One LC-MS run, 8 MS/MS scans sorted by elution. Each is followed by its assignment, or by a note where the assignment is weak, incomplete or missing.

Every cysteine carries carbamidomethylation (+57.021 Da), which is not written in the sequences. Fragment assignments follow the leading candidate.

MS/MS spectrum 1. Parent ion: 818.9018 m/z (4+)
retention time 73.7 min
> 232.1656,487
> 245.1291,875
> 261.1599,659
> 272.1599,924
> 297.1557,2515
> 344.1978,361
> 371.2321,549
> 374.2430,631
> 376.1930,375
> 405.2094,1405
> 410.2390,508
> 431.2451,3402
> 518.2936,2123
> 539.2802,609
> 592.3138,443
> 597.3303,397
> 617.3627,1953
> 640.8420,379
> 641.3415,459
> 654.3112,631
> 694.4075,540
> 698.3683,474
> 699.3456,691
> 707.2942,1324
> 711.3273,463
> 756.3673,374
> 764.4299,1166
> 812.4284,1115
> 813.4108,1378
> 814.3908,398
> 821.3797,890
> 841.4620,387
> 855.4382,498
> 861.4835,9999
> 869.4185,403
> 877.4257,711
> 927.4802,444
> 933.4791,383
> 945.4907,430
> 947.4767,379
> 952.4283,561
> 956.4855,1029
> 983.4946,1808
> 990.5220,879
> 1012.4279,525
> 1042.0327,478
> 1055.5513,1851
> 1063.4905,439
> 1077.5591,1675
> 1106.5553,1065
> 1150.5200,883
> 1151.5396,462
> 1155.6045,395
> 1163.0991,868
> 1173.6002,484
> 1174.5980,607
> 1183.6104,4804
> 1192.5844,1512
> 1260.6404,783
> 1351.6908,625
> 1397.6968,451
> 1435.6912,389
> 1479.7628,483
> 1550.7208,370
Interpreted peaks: [(405.2094, "y3"), (518.2936, "y4"), (617.3627, "y5"), (764.4299, "y6"), (861.4835, "y7"), (431.2451, "y7^2"), (990.5220, "y8"), (1077.5591, "y9"), (539.2802, "y9^2"), (1192.5844, "y10"), (1435.6912, "y12"), (1550.7208, "y13"), (272.1599, "b3"), (371.2321, "b4"), (841.4620, "b8"), (956.4855, "b9"), (1055.5513, "b10"), (1183.6104, "b11"), (592.3138, "b11^2"), (640.8420, "b12^2"), (1351.6908, "b13"), (1479.7628, "b14"), (947.4767, "b18^2"), (952.4283, "y16-NH3^2"), (814.3908, "prec-NH3^4"), (245.1291, "internal-PF"), (297.1557, "internal-QPA"), (344.1978, "internal-PFV"), (410.2390, "internal-PAQI"), (654.3112, "internal-PAQIED"), (641.3415, "b12^2 13C")]
Likeliest peptide: TVAVYGHLDVQPAQIEDGWDSEPFVLTER via the M+1 peak 0.99
Calculated mass: 3270.5833 Da | Precursor neutral mass: 3271.578 Da (M+1 peak)

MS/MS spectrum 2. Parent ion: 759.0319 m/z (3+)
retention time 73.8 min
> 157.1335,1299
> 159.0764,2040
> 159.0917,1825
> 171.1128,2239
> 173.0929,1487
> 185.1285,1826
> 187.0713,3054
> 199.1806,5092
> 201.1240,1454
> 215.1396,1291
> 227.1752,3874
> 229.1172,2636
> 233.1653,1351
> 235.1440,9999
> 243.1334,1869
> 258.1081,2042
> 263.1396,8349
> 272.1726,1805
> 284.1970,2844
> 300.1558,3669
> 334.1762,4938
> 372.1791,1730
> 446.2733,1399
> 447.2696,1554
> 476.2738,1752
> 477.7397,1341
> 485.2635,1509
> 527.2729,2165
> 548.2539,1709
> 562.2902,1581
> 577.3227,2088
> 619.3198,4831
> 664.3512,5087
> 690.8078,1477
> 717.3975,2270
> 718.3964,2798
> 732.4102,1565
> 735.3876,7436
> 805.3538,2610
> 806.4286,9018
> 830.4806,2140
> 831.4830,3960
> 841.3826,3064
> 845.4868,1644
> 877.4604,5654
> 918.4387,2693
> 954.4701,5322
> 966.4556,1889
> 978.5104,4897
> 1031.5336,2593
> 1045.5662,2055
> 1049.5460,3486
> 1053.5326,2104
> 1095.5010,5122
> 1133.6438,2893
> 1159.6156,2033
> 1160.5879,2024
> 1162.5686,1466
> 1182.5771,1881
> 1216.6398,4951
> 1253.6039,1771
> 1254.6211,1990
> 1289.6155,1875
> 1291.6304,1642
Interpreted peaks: [(476.2738, "y4"), (577.3227, "y5"), (664.3512, "y6"), (735.3876, "y7"), (806.4286, "y8"), (877.4604, "y9"), (978.5104, "y10"), (1049.5460, "y11"), (263.1396, "b2"), (334.1762, "b3"), (562.2902, "b5"), (966.4556, "b8"), (1095.5010, "b9"), (1031.5336, "y11-H2O"), (1162.5686, "y12-H2O"), (1291.6304, "y13-H2O"), (235.1440, "a2"), (157.1335, "internal-AL-CO"), (159.0764, "internal-AS"), (171.1128, "internal-VA"), (173.0929, "internal-AT"), (185.1285, "internal-AL"), (201.1240, "internal-SL"), (215.1396, "internal-LE-CO"), (229.1172, "internal-LD"), (243.1334, "internal-LE"), (258.1081, "internal-EQ"), (284.1970, "internal-VAL"), (300.1558, "internal-ALD")]
Likeliest peptide: YVALDFEQEMATAAASTSLEK 0.99
Calculated mass: 2274.0726 Da | Precursor neutral mass: 2274.074 Da | Peptide ends: one end was not made by the enzyme

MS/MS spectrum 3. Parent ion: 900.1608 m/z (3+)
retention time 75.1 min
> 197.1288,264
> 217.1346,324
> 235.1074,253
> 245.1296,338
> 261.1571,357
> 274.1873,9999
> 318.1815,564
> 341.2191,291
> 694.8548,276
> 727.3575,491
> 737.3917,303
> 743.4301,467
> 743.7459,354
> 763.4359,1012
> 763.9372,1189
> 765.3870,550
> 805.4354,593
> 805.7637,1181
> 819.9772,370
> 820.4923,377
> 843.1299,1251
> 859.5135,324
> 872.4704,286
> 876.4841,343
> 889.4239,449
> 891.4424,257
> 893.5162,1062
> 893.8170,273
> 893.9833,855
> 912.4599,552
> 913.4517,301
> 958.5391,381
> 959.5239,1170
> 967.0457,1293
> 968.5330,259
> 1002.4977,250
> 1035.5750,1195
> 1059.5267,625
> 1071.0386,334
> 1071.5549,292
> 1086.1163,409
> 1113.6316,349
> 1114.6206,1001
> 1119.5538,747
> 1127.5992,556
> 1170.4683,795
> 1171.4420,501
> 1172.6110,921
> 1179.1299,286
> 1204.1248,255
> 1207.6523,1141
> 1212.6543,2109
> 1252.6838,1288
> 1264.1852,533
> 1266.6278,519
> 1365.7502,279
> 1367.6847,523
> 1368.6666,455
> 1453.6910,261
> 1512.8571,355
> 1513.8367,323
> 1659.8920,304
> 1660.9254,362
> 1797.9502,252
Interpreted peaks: [(274.1873, "y2"), (859.5135, "y7"), (763.4359, "y12^2"), (819.9772, "y13^2"), (893.5162, "y14^2"), (967.0457, "y15^2"), (1035.5750, "y16^2"), (1114.6206, "y18^2"), (1179.1299, "y19^2"), (1207.6523, "y20^2"), (805.4354, "y20^3"), (1264.1852, "y21^2"), (843.1299, "y21^3"), (341.2191, "b4"), (765.3870, "b8"), (912.4599, "b9"), (1059.5267, "b10"), (1172.6110, "b11"), (1212.6543, "b21^2"), (958.5391, "y15-NH3^2"), (1204.1248, "b21-NH3^2"), (737.3917, "a8"), (893.8170, "prec-H2O^3"), (763.9372, "y12^2 13C"), (805.7637, "y20^3 13C")]
Likeliest peptide: AVIGEGTHFFIPWVQRPIIFDVR via the M+1 peak 0.99
Calculated mass: 2696.4591 Da | Precursor neutral mass: 2697.461 Da (M+1 peak)

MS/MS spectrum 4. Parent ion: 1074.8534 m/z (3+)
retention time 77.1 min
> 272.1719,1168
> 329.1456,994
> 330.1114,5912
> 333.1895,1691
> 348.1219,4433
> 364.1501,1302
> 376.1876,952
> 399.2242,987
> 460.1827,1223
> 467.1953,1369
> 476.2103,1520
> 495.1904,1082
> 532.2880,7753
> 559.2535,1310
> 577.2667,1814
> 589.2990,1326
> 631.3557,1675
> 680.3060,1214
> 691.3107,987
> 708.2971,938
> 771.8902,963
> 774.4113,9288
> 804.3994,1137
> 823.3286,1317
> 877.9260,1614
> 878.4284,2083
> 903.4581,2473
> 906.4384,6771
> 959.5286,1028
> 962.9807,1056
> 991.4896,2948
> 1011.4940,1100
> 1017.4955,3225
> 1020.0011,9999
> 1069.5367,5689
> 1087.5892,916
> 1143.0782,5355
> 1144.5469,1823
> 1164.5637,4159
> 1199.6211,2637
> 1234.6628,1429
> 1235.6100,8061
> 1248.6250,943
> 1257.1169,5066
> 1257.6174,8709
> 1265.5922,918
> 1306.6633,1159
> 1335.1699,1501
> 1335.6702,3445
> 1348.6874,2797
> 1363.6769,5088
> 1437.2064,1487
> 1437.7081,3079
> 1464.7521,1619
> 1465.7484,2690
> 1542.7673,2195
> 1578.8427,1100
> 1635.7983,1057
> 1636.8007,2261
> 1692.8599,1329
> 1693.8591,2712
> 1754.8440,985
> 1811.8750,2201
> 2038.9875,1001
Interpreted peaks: [(333.1895, "y3"), (774.4113, "y8"), (903.4581, "y9"), (1017.4955, "y10"), (1164.5637, "y11"), (1235.6100, "y12"), (1348.6874, "y13"), (1542.7673, "y15"), (771.8902, "y15^2"), (1754.8440, "y17"), (877.9260, "y17^2"), (1811.8750, "y18"), (906.4384, "y18^2"), (962.9807, "y19^2"), (991.4896, "y20^2"), (2038.9875, "y21"), (1020.0011, "y21^2"), (1069.5367, "y22^2"), (1143.0782, "y23^2"), (1199.6211, "y24^2"), (1257.1169, "y25^2"), (1306.6633, "y26^2"), (1335.1699, "y27^2"), (1363.6769, "y28^2"), (1437.2064, "y29^2"), (348.1219, "b3"), (495.1904, "b4"), (708.2971, "b7"), (823.3286, "b8"), (1011.4940, "y21-NH3^2"), (330.1114, "b3-H2O"), (467.1953, "a4"), (680.3060, "a7"), (329.1456, "internal-GGVD"), (364.1501, "internal-SEF"), (376.1876, "internal-DLF"), (878.4284, "y17^2 13C"), (1257.6174, "y25^2 13C"), (1335.6702, "y27^2 13C"), (1437.7081, "y29^2 13C")]
Likeliest peptide: MSEFGGVDLFVGGIGPDGHIAFNEPGSSLASR via the M+2 peak 0.99
Calculated mass: 3219.5295 Da | Precursor neutral mass: 3221.538 Da (M+2 peak)

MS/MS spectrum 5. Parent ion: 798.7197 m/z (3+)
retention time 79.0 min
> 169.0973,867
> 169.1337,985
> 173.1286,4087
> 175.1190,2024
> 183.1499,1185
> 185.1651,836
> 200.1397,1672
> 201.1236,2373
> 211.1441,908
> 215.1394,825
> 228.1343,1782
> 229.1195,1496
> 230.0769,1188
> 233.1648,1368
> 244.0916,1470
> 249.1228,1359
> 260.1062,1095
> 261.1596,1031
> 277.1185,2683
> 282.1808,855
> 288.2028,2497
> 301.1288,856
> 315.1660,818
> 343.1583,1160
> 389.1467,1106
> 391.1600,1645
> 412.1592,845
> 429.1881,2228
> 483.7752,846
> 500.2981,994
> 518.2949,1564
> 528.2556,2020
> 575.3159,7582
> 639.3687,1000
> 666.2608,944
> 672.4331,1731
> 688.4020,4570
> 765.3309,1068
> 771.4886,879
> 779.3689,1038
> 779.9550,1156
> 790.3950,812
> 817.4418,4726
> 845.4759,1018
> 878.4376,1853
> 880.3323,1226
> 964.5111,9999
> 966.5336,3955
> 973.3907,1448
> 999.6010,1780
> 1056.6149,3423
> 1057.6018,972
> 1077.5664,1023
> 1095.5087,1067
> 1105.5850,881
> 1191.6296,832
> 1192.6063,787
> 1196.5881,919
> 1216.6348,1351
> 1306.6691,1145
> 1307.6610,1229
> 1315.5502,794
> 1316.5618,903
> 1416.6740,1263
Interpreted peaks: [(672.4331, "y6"), (771.4886, "y7"), (999.6010, "y9"), (500.2981, "y9^2"), (1056.6149, "y10"), (1216.6348, "y11"), (260.1062, "b2"), (389.1467, "b3"), (666.2608, "b5"), (765.3309, "b6")]
Likeliest peptide: MQEYNVDLNACGPMVLDALIK 0.90
Calculated mass: 2393.1429 Da | Precursor neutral mass: 2393.137 Da | Peptide ends: one end was not made by the enzyme

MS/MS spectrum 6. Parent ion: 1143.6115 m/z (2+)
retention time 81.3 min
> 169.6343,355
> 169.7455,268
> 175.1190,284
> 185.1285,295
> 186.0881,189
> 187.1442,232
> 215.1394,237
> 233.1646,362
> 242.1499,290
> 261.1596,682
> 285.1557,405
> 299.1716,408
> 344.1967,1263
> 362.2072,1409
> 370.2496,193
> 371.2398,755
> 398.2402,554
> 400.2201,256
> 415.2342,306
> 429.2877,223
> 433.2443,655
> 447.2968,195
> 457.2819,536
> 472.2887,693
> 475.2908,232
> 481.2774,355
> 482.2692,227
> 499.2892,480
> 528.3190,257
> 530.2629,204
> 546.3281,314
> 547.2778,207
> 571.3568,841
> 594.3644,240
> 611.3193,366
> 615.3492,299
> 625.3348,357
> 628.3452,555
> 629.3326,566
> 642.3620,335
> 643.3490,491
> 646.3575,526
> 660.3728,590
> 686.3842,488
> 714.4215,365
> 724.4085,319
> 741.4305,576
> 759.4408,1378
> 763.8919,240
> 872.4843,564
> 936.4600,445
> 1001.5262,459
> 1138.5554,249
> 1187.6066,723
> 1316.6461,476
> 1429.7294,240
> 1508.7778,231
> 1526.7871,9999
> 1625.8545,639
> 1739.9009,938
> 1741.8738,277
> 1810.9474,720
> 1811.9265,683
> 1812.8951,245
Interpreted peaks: [(175.1190, "y1"), (371.2398, "y3"), (472.2887, "y4"), (571.3568, "y5"), (686.3842, "y6"), (872.4843, "y8"), (1001.5262, "y9"), (1187.6066, "y10"), (1316.6461, "y11"), (1429.7294, "y12"), (1526.7871, "y13"), (763.8919, "y13^2"), (1625.8545, "y14"), (1739.9009, "y15"), (1810.9474, "y16"), (261.1596, "b2"), (362.2072, "b3"), (475.2908, "b4"), (546.3281, "b5"), (660.3728, "b6"), (759.4408, "b7"), (1508.7778, "y13-H2O"), (344.1967, "b3-H2O"), (457.2819, "b4-H2O"), (528.3190, "b5-H2O"), (642.3620, "b6-H2O"), (643.3490, "b6-NH3"), (741.4305, "b7-H2O"), (233.1646, "a2"), (447.2968, "a4"), (185.1285, "internal-IA"), (186.0881, "internal-AN"), (187.1442, "internal-TI-CO"), (215.1394, "internal-TI"), (285.1557, "internal-ANV"), (299.1716, "internal-IAN"), (398.2402, "internal-IANV"), (400.2201, "internal-TIAN"), (433.2443, "internal-FTIA")]
Likeliest peptide: IFTIANVPIEWESVDVTPVR via the M+1 peak 0.99
Calculated mass: 2284.2103 Da | Precursor neutral mass: 2285.208 Da (M+1 peak)

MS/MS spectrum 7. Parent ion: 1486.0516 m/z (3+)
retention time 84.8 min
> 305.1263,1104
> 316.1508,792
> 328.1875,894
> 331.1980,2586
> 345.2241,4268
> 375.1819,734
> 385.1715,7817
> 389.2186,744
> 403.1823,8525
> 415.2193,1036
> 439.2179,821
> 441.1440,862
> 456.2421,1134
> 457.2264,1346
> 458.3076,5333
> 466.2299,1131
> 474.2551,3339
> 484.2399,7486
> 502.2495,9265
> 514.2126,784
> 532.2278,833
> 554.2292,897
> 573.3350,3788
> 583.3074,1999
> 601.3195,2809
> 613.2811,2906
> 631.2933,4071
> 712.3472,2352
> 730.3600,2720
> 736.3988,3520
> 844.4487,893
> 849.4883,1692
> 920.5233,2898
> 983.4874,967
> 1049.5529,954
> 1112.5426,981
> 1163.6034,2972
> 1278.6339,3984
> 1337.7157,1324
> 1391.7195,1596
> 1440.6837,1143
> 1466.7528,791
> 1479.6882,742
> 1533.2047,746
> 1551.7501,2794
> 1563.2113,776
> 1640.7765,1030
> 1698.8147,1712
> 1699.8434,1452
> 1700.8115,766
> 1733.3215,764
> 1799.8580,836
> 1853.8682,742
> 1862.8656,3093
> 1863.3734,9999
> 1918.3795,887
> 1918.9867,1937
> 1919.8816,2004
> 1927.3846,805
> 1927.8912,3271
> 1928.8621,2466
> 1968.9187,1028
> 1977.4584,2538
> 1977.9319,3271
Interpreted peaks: [(345.2241, "y3"), (458.3076, "y4"), (573.3350, "y5"), (736.3988, "y6"), (849.4883, "y7"), (920.5233, "y8"), (1049.5529, "y9"), (1163.6034, "y10"), (1278.6339, "y11"), (1391.7195, "y12"), (1551.7501, "y13"), (1698.8147, "y14"), (1799.8580, "y15"), (1440.6837, "y24^2"), (1640.7765, "y28^2"), (1733.3215, "y30^2"), (1863.3734, "y32^2"), (1927.8912, "y33^2"), (1977.4584, "y34^2"), (403.1823, "b4"), (502.2495, "b5"), (601.3195, "b6"), (730.3600, "b7"), (1968.9187, "y34-NH3^2"), (385.1715, "b4-H2O"), (484.2399, "b5-H2O"), (583.3074, "b6-H2O"), (712.3472, "b7-H2O"), (474.2551, "a5"), (1479.6882, "prec-H2O^3"), (316.1508, "internal-DTV"), (328.1875, "internal-VVE"), (415.2193, "internal-DTVV")]
Likeliest peptide: VSDTVVEPYNATLSVHQLIEN(+0.98)TDETFCIDNEALYDIGIR via the M+1 peak 0.60; alternatively VSDTVVEPYNATLSVHQ(+0.98)LIENTDETFCIDNEALYDIGIR via the M+1 peak 0.20; alternatively VSDTVVEPYN(+0.98)ATLSVHQLIENTDETFCIDNEALYDIGIR via the M+1 peak 0.10
Precursor neutral mass: 4455.133 Da (M+1 peak)

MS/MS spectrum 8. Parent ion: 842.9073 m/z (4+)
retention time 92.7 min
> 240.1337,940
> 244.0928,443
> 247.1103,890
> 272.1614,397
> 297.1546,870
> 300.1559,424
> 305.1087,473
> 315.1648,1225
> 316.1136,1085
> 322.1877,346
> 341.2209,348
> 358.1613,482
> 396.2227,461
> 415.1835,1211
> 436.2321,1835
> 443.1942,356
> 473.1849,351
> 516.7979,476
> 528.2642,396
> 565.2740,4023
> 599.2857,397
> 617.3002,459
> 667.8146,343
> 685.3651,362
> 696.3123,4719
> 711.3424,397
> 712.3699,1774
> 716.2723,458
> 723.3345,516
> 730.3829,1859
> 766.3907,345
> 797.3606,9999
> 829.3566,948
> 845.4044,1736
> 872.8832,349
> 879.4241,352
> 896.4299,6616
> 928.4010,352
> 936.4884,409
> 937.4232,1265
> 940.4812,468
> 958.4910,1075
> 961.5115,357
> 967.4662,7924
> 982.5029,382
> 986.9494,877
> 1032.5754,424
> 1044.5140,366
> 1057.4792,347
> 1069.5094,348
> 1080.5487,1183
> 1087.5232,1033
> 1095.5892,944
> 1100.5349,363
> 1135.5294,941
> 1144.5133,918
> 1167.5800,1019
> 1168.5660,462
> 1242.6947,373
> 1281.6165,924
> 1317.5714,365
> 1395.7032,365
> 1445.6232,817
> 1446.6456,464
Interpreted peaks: [(322.1877, "y2"), (436.2321, "y3"), (565.2740, "y4"), (696.3123, "y5"), (797.3606, "y6"), (896.4299, "y7"), (967.4662, "y8"), (1080.5487, "y9"), (1167.5800, "y10"), (1281.6165, "y11"), (617.3002, "b5"), (730.3829, "b6"), (845.4044, "b7"), (958.4910, "b8"), (1087.5232, "b9"), (1317.5714, "b11"), (1445.6232, "b12"), (723.3345, "b12^2"), (937.4232, "b16^2"), (986.9494, "b17^2"), (1100.5349, "b19^2"), (240.1337, "b2-H2O"), (244.0928, "b4-NH3^2"), (599.2857, "b5-H2O"), (712.3699, "b6-H2O"), (940.4812, "b8-H2O"), (1069.5094, "b9-H2O"), (928.4010, "b16-H2O^2"), (1135.5294, "b20-NH3^2"), (272.1614, "internal-SLA"), (297.1546, "internal-LNS-H2O"), (300.1559, "internal-IDA"), (315.1648, "internal-LNS"), (316.1136, "internal-DAE"), (358.1613, "internal-DLE"), (415.1835, "internal-DAEV"), (473.1849, "internal-DLED")]
Likeliest peptide: EKMDLIDLEDDQIDAEVLNSLAVTMENFR via the M+2 peak 0.95
Calculated mass: 3365.6007 Da | Precursor neutral mass: 3367.600 Da (M+2 peak)

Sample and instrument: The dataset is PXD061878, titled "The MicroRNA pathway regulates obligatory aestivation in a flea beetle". The sample was prepared from Psylliodes chrysocephalus. Sample conditions: material: whole body, adult females (pool of 4). Digestion enzyme: trypsin. Acquired on Q Exactive with HCD.